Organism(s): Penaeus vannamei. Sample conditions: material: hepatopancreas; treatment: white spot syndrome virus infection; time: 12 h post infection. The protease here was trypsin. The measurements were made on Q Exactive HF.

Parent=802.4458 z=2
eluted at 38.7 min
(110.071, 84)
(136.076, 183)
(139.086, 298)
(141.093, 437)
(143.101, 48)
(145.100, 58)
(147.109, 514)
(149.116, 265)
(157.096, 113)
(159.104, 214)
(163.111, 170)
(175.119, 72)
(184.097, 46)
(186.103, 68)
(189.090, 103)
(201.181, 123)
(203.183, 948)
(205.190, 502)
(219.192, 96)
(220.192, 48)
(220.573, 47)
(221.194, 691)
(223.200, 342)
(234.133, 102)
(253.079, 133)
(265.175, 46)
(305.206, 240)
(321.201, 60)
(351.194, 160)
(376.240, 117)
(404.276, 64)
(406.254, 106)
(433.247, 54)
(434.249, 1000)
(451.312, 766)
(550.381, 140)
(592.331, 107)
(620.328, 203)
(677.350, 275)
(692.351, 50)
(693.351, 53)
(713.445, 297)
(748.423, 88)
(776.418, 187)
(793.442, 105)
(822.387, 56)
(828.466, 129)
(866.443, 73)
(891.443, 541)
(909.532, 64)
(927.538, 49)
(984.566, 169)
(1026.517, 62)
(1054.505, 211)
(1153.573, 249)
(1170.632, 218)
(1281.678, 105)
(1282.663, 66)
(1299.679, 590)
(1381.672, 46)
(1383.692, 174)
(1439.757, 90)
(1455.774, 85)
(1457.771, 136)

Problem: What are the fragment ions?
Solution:
y1+	451.312
y2+	550.381
y3+	713.445
y4+	828.466
y5+	927.538
y6+	984.566
y7+	1170.632
b1+	434.249
b2+	620.328
b3+	677.350
b4+	776.418
b5+	891.443
b6+	1054.505
b7+	1153.573
y5-H2O+	909.532
a1+	406.254
a2+	592.331
a4+	748.423
a6+	1026.517
precursor-H2O++	793.442
immonium Y	136.076

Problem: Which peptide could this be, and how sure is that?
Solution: (+304.21)-EWGVDYVK(+304.21) (confident)

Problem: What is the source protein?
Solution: Alpha-galactosidase (C7M84_008819, A0A3R7M4M2), residues 258 to 265; it is shared, with other genes numbering 1.